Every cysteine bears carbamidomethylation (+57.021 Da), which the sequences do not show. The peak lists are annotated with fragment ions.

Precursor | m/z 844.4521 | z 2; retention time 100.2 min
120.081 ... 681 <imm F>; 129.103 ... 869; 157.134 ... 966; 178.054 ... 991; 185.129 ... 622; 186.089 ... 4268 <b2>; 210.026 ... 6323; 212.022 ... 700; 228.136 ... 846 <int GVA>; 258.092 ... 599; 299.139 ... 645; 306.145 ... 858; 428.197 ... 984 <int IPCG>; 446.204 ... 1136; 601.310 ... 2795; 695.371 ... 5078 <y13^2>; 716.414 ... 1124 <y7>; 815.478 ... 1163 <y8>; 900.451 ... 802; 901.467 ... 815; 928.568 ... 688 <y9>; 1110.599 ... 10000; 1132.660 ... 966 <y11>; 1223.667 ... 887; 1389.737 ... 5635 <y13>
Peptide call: GQIPCGFIVLNSGVAR
Posterior probability: 90%
Mods: only the fixed ones
Formula: C74H122N22O21S
Error: +1.2 ppm
Share of listed intensity explained: 42%
Cleavages seen: 6 of 15
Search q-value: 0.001
Neutral mass: 1686.890 Da
Residues the ladder does not order: G1-Q2, P4-C5, G6-F7, L10-R16

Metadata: Digestion enzyme: trypsin. Data acquired on Q Exactive.